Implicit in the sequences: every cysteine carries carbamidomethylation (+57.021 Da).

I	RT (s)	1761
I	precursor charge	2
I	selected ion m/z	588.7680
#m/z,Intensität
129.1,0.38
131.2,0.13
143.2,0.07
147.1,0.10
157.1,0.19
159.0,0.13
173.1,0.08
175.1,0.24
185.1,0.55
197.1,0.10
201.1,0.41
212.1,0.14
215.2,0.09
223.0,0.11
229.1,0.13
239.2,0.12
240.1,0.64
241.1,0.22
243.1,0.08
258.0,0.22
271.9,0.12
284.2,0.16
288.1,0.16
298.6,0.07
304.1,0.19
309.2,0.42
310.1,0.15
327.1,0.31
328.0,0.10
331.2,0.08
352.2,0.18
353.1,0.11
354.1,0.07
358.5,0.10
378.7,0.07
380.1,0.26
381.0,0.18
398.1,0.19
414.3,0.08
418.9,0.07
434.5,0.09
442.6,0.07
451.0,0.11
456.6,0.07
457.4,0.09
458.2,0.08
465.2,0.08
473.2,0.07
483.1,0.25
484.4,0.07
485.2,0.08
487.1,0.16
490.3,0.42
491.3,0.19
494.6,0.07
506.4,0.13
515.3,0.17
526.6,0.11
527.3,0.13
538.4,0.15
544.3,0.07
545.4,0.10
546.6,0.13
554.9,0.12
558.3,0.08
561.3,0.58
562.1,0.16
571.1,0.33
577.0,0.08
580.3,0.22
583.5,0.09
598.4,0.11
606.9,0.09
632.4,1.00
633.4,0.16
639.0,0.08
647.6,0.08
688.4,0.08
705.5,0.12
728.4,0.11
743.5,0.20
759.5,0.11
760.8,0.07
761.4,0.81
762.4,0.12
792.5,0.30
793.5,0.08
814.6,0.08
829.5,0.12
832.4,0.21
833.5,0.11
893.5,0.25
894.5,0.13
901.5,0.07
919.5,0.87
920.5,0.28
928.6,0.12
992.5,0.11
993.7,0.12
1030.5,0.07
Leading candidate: EQSAEAAWER (99%)
Modifications: none
Cleavages seen: 8 of 9
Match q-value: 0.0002
Precursor neutral mass: 1175.521 Da
Order not fixed by the main ion series: E1-Q2
Ions assigned:
157.1 y1-H2O
159.0 immonium W
175.1 y1
240.1 b2-H2O
258.0 b2
304.1 y2
327.1 b3-H2O
398.1 b4-H2O
473.2 y3-NH3
490.3 y3
491.3 y3 13C
527.3 b5-H2O
544.3 y4-NH3
561.3 y4
632.4 y5
633.4 y5 13C
761.4 y6
762.4 y6 13C
832.4 y7
833.5 y7 13C
901.5 y8-H2O
919.5 y8
920.5 y8 13C
1030.5 y9-NH3

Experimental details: Species of origin: Methylorubrum extorquens PA1. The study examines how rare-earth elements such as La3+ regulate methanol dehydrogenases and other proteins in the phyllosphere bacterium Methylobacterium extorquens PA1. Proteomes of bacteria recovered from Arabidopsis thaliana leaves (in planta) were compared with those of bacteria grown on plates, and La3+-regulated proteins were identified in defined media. Experimental condition: strain: PA1; material: bacterial cells; setting: in planta (Arabidopsis thaliana phyllosphere). Peptides were generated by digestion with trypsin. Instrument used: Orbitrap Fusion. Fragmentation used: HCD. Fragment tolerance: 0.5 m/z.